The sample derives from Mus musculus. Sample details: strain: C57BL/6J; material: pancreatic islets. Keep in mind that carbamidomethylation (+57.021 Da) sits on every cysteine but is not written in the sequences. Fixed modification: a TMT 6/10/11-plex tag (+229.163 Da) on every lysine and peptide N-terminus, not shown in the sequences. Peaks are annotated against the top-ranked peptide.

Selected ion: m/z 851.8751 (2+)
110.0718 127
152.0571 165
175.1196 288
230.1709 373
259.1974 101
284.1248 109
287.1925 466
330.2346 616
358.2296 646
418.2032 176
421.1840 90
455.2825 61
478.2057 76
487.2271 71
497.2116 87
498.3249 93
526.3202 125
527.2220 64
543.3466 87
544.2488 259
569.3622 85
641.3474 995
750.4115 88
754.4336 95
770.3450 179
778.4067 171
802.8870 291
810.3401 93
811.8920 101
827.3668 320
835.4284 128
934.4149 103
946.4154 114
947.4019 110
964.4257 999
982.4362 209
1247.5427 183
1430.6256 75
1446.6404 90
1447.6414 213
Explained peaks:
175.1196 y1 +R
418.2032 y4 +GGE
287.1925 b1 +G
358.2296 b2 +A
455.2825 b3 +P
526.3202 b4 +A
641.3474 b5 +D
778.4067 b6 +H
835.4284 b7 +G
487.2271 y5-H3PO4
544.2488 y6-H3PO4
770.3450 y8-H3PO4
827.3668 y9-H3PO4
964.4257 y10-H3PO4
1247.5427 y13-H3PO4
259.1974 a1
330.2346 a2
498.3249 a4
750.4115 a6
802.8870 prec-H3PO4++
284.1248 internal PAD
421.1840 internal PADH
478.2057 internal PADHG
110.0718 immonium H
230.1709 whole tag
Possible peptides:
1) GAPADHGPEGS(ph)GGER (prob. 0.99)
Mods: phosphorylation on S11
Molecular formula: C63[13C]4H105N21[15N]O28P
Explained intensity: 81%
Cleavages seen: 9 of 14
Protein match: Translocation protein SEC62 (Sec62, Q8BU14)
Residues: 325-339
Protein's organism: Mus musculus
Measured neutral mass: 1701.736 Da